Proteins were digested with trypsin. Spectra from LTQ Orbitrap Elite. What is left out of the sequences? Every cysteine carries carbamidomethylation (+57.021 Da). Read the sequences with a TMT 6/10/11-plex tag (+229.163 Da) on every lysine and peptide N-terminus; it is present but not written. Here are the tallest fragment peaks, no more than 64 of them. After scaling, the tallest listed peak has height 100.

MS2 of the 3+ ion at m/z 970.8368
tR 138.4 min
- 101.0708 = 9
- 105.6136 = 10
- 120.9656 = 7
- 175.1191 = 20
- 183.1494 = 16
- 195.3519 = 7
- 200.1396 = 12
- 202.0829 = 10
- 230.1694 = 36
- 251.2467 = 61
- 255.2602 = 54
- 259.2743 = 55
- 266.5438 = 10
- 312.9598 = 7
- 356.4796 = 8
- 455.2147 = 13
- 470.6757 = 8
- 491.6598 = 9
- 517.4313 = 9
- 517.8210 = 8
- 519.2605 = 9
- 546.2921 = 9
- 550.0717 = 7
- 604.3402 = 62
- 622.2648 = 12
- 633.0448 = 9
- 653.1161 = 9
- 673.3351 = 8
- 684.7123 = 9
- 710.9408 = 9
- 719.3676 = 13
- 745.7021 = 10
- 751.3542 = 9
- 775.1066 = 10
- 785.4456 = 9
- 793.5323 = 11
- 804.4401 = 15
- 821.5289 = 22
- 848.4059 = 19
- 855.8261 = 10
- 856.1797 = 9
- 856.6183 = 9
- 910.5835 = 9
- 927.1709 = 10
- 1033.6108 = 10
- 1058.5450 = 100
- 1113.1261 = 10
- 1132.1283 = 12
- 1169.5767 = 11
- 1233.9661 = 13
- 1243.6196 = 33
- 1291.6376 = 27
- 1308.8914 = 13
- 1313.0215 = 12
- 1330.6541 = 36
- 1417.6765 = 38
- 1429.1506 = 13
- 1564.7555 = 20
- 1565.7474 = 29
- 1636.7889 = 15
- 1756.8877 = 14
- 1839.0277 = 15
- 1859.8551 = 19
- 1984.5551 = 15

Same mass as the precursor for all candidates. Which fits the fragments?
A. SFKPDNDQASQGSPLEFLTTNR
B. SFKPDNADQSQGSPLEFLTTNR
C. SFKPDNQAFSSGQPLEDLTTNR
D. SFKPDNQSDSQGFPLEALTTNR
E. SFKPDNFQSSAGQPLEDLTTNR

C.

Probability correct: 99%
Ion assignments:
101.0708	immonium Q
175.1191	y1
230.1694	intact tag
455.2147	int(PLED)
604.3402	y5
719.3676	y6
793.5323	a3
821.5289	b3
848.4059	y7
1033.6108	b5
1058.5450	y9
1169.5767	y10-17
1243.6196	y11
1330.6541	y12
1417.6765	y13
1564.7555	y14
1565.7474	y14 isotope
1859.8551	y17-18